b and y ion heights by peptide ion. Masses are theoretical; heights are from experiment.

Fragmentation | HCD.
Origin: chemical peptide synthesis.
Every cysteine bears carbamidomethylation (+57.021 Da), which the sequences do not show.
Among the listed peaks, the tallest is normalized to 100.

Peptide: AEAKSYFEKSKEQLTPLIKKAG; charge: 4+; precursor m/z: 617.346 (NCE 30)
147.076 8 y2
201.087 29 b2
272.124 4 b3
275.171 21 y3
363.747 100 y7++
403.266 21 y4
414.271 13 y8++
471.621 5 y13+++
487.251 6 b5
516.350 26 y5
547.282 9 b14+++
580.965 27 b15+++
629.434 14 y6
650.314 9 b6
689.721 9 y18+++
726.487 99 y7
732.419 15 y19+++
756.098 18 y20+++
763.878 7 b13++
797.383 13 b7
820.420 16 b14++
870.944 26 b15++
926.425 9 b8

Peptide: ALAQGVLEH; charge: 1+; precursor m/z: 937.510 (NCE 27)
156.077 44 y1
185.128 7 b2
256.166 6 b3
285.119 28 y2
384.224 10 b4
398.203 100 y3
441.246 24 b5
497.272 19 y4
540.314 77 b6
554.293 64 y5
653.398 39 b7
682.352 23 y6
753.389 53 y7
782.441 57 b8
866.473 4 y8

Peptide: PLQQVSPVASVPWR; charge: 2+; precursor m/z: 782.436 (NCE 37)
175.119 11 y1
211.144 26 b2
339.203 43 b3
458.251 30 y3
467.261 24 b4
549.309 1 y10++
557.319 5 y4
566.330 5 b5
644.352 10 y5
653.362 1 b6
715.389 17 y6
814.457 6 y7
911.510 76 y8
998.542 100 y9
1097.610 44 y10
1225.669 32 y11
1353.727 9 y12